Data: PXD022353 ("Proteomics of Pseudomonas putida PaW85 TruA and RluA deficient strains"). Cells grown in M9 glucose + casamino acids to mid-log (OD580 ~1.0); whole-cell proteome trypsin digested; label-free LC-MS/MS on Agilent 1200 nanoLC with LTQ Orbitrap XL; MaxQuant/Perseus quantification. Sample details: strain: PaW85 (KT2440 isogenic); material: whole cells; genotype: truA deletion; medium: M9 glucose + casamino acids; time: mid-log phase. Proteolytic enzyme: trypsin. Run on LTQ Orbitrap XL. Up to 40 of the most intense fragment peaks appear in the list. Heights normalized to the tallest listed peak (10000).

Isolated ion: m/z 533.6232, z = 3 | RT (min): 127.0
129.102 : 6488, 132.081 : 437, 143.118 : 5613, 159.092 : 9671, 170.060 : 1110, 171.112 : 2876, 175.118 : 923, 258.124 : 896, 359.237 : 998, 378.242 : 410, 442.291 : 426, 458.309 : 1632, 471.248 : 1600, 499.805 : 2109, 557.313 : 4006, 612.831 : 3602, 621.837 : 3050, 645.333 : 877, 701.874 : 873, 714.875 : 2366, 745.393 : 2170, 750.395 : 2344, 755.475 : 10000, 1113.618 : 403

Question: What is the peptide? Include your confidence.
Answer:
- VAWEN[+0.9840]DKPTVVALR | 99%

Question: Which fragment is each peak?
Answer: 175.118 [y1] | 359.237 [y3] | 458.309 [y4] | 755.475 [y7] | 378.242 [y7^2] | 442.291 [y8^2] | 499.805 [y9^2] | 1113.618 [y10] | 557.313 [y10^2] | 621.837 [y11^2] | 714.875 [y12^2] | 750.395 [y13^2] | 171.112 [b2] | 612.831 [y11-18^2] | 143.118 [a2] | 258.124 [internal AW] | 159.092 [immonium W]

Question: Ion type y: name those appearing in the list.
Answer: y1, y3, y4, y7, y8, y9, y10, y11, y12 and y13.